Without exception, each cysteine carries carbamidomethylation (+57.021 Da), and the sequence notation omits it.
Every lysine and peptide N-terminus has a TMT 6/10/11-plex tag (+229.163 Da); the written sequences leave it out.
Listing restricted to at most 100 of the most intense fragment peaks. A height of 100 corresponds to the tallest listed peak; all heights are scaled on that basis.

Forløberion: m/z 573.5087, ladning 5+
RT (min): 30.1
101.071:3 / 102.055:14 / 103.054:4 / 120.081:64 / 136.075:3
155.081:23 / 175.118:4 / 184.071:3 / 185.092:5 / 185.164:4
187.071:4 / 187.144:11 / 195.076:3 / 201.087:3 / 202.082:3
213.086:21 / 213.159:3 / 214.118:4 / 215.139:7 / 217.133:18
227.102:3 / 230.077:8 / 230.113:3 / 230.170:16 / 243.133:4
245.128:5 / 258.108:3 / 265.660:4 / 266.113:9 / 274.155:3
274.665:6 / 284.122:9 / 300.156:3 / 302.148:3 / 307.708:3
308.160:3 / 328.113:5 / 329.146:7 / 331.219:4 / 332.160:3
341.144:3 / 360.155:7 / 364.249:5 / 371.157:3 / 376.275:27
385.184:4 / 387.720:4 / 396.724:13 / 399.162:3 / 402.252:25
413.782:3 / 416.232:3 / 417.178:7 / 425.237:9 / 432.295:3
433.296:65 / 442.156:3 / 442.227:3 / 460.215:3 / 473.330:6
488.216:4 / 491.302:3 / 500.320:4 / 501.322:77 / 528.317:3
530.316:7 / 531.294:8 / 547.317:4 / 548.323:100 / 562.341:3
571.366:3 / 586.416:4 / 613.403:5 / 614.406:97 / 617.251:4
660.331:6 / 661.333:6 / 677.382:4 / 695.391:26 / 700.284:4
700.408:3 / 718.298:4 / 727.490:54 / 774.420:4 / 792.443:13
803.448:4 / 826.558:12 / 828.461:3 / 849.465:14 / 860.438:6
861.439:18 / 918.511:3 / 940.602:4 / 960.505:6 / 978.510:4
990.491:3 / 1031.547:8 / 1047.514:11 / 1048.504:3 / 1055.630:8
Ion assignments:
- immonium E, 102.055
- immonium F, 120.081
- internal-GP, 155.081
- internal-DP-CO, 185.092
- internal-VI-CO, 185.164
- internal-EG, 187.071
- internal-TL-CO, 187.144
- internal-AE, 201.087
- internal-ND-CO, 202.082
- internal-DP, 213.086
- internal-VI, 213.159
- internal-VN, 214.118
- internal-TL, 215.139
- internal-PF-CO, 217.133
- internal-ND, 230.077
- cleaved tag, 230.170
- internal-LE, 243.133
- internal-PF, 245.128
- internal-GAE, 258.108
- internal-EGP-H2O, 266.113
- y3²⁺, 274.665
- internal-EGP, 284.122
- internal-LEG, 300.156
- internal-GPF, 302.148
- internal-DPD, 328.113
- internal-VND, 329.146
- b1, 331.219
- internal-PDF, 360.155
- y1, 376.275
- y5²⁺, 396.724
- b2, 402.252
- internal-PDFG, 417.178
- y6²⁺, 425.237
- y2, 433.296
- internal-NDPD, 442.156
- internal-LVND, 442.227
- a3, 473.330
- internal-PDFGA, 488.216
- b3, 501.322
- y3-NH3, 531.294
- y3, 548.323
- b4, 614.406
- internal-PDFGAE, 617.251
- y4-H2O, 677.382
- y4, 695.391
- b5, 727.490
- y5, 792.443
- b6, 826.558
- y6, 849.465
- b7, 940.602
- y7-H2O, 960.505
- y7, 978.510
- b8, 1055.630
Proposed sequence: TAVILVNDPDFGAETLEGPFN[Deamidated]GK
Posterior probability: 99%
Modifications: deamidation on N21; Elemental formula: C124[13C]8H205N27[15N]2O41; Precursor error: +0.5 ppm; Matched intensity: 82%; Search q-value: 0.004; Stretches of unproven order: P9-L16

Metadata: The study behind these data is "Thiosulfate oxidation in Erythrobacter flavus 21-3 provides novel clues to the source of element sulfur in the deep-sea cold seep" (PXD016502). The specimen is from Qipengyuania flava. The study asks how the cold-seep bacterium Erythrobacter flavus 21-3, which lacks the Sox complex, oxidises thiosulfate and makes zero-valent sulfur. TMT proteomics compared cells grown in 2216E medium with or without 40 mM thiosulfate, harvested at 18 h and 36 h, in three biological replicates. Candidate genes were then tested with knockout mutants. The sample: strain: 21-3; genome: CP032228; material: cells; genotype: wild type; medium: 2216E marine broth in artificial seawater. Protease for the digest: trypsin. Data were collected with HCD fragmentation on Q Exactive Plus.